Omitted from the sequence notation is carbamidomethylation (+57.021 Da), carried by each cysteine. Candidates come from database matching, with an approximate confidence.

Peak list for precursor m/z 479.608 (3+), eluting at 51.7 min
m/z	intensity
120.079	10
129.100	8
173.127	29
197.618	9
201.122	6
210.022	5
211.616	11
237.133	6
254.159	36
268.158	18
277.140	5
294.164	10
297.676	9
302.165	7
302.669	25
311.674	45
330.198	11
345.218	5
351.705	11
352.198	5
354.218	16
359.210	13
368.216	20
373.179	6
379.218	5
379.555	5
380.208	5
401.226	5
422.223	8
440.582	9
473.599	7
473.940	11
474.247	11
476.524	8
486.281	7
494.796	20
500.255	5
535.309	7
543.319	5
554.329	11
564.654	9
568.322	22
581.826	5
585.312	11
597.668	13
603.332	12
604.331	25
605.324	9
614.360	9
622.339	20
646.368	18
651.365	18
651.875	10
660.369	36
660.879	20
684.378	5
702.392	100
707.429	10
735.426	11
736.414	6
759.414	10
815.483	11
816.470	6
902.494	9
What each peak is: 302.165 -> y3 +PSV, 702.392 -> y6 +PRF, 351.705 -> y6^2, 815.483 -> y7 +L, 902.494 -> y8 +S, 294.164 -> b2 +HR, 422.223 -> b3 +Q, 211.616 -> b3^2, 535.309 -> b4 +L, 268.158 -> b4^2, 622.339 -> b5 +S, 311.674 -> b5^2, 735.426 -> b6 +L, 368.216 -> b6^2, 494.796 -> b8^2 +PR, 568.322 -> b9^2 +F, 660.369 -> b11^2 +PS, 684.378 -> y6-H2O, 277.140 -> b2-NH3, 604.331 -> b5-H2O, 605.324 -> b5-NH3, 302.669 -> b5-H2O^2, 359.210 -> b6-H2O^2, 486.281 -> b8-NH3^2, 651.365 -> b11-H2O^2, 707.429 -> a6, 473.599 -> precursor-H2O^3, 473.940 -> precursor-NH3^3, 173.127 -> internal-LS-CO, 201.122 -> internal-LS, 254.159 -> internal-PR, 401.226 -> internal-PRF, 585.312 -> internal-PRFPS, 120.079 -> F immonium
Proposed sequence: HRQLSLPRFPSV
Confidence in the match: 99%
Runners-up: none in contention
Mods: none | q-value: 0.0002 | Protein match: Proline-rich protein 4 (PRR4, Q16378) | Residues: 99-110 | Measured neutral mass: 1435.802 Da | Order not fixed by the main ion series: H1-R2, P7-R8, P10-S11

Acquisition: Derived from Homo sapiens. Sample details: material: tear fluid; extract: endogenous peptides (10 kDa filtrate). Keep in mind that nobody digested this sample with a protease before measuring it. How were the spectra acquired? On Orbitrap Eclipse, using HCD.